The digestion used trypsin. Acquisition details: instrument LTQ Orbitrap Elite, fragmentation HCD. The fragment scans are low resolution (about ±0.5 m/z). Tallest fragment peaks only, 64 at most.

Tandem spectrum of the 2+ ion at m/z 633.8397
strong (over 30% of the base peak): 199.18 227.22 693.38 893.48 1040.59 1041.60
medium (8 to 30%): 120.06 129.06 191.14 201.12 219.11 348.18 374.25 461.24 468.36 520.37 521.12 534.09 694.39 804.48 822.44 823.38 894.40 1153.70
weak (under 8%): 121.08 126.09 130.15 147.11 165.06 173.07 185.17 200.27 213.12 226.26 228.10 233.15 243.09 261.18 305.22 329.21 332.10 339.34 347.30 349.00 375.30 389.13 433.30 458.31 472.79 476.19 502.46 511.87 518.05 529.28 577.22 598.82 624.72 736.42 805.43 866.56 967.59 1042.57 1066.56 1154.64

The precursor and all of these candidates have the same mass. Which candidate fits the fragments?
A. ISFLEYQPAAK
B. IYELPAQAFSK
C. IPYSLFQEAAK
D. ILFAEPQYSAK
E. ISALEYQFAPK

Pick D, ILFAEPQYSAK.

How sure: 0.99
Assignments: [(120.06, "immonium F"), (129.06, "y(1)-18"), (147.11, "y(1)"), (199.18, "a(2)"), (201.12, "y(2)-17"), (227.22, "b(2)"), (305.22, "y(3)"), (347.30, "y(6)^2"), (374.25, "b(3)"), (375.30, "b(3) isotope"), (468.36, "y(4)"), (521.12, "y(9)^2"), (693.38, "y(6)"), (694.39, "y(6) isotope"), (804.48, "y(7)-18"), (822.44, "y(7)"), (823.38, "y(7) isotope"), (893.48, "y(8)"), (894.40, "y(8) isotope"), (1040.59, "y(9)"), (1041.60, "y(9) isotope"), (1153.70, "y(10)"), (1154.64, "y(10) isotope")]